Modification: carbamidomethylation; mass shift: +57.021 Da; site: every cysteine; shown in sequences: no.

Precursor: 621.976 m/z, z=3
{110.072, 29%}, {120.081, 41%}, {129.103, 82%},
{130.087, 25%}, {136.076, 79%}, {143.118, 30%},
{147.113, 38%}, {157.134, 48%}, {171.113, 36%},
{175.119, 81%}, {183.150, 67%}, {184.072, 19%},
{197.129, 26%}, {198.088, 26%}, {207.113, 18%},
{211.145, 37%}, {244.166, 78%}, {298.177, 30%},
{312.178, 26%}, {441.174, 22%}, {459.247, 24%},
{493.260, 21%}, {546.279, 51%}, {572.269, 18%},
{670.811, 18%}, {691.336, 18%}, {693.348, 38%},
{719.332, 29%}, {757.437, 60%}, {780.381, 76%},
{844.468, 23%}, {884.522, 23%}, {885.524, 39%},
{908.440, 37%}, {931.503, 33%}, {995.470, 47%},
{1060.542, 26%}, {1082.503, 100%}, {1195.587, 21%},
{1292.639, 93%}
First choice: LGGGSAEPLSSQSFSFHR
Reliability: 99%
PTMs: none
Calculated mass: 1862.8911 Da
Intensity explained: 54%
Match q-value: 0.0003
Species: Mus musculus
Precursor neutral mass: 1862.906 Da
Order not fixed by the main ion series: L1-G2, G3-E7
Matched peaks:
{110.072, 29%} immonium H, {120.081, 41%} immonium F, {129.103, 82%} none,
{130.087, 25%} none, {136.076, 79%} none, {143.118, 30%} a2,
{147.113, 38%} none, {157.134, 48%} none, {171.113, 36%} b2,
{175.119, 81%} y1, {183.150, 67%} int. PL-28, {184.072, 19%} none,
{197.129, 26%} none, {198.088, 26%} none, {207.113, 18%} none,
{211.145, 37%} int. PL, {244.166, 78%} none, {298.177, 30%} int. PLS,
{312.178, 26%} y2, {441.174, 22%} none, {459.247, 24%} y3,
{493.260, 21%} none, {546.279, 51%} y4, {572.269, 18%} b7,
{670.811, 18%} none, {691.336, 18%} none, {693.348, 38%} y5,
{719.332, 29%} none, {757.437, 60%} none, {780.381, 76%} y6,
{844.468, 23%} none, {884.522, 23%} none, {885.524, 39%} none,
{908.440, 37%} y7, {931.503, 33%} none, {995.470, 47%} y8,
{1060.542, 26%} none, {1082.503, 100%} y9, {1195.587, 21%} y10,
{1292.639, 93%} y11

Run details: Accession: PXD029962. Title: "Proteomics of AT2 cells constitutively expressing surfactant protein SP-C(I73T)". The sample was sourced from Mus musculus. The peptides come from proteins digested with trypsin. The mass spectrometer used was Q Exactive HF, with HCD as the fragmentation method.